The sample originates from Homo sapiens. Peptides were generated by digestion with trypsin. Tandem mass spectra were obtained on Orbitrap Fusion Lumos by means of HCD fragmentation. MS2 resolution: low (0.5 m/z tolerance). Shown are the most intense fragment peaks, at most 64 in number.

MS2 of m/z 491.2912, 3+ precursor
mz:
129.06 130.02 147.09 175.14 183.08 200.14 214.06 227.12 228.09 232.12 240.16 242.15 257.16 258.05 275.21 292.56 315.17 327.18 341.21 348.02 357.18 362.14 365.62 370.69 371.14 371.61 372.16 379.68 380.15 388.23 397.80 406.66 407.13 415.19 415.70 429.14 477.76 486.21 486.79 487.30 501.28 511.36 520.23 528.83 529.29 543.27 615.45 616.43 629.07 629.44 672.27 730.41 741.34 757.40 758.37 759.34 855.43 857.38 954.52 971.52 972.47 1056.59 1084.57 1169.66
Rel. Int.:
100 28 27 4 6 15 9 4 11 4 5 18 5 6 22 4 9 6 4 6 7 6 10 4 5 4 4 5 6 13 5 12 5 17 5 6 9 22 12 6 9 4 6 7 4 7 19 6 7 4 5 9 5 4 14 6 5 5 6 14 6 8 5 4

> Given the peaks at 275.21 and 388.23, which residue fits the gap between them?
A difference of 113.02 is observed; it matches leucine or isoleucine (L/I), residue mass 113.08.

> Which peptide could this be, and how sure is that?
- SKREQEVNILKK | 98%

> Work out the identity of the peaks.
y_1-H2O at 129.06, y_1 at 147.09, b_4-H2O 2+ or y_4-H2O 2+ at 242.15, y_2-H2O at 257.16, y_2 at 275.21, b_5 2+ at 315.17, b_6-H2O 2+ at 370.69, b_6 2+ at 379.68, y_3 at 388.23, b_7 2+ at 429.14, b_8 2+ or y_8 2+ at 486.21, b_4 or y_4 at 501.28, y_5 at 615.45, y_5 isotope at 616.43, y_10 2+ at 629.07, a_6 at 730.41, b_6-NH3 at 741.34, b_6 at 758.37, b_6 isotope at 759.34, b_7 at 857.38, b_8 or y_8 at 971.52, a_9 at 1056.59, b_9 at 1084.57

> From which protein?
Myosin-9 (MYH9, P35579), residues 1163 to 1174.

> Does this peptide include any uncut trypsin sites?
The count is 3, after K2, R3 and K11.

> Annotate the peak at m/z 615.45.
That's y_5 at m/z 615.45, in other words the last 5 residues (NILKK), charge 1+.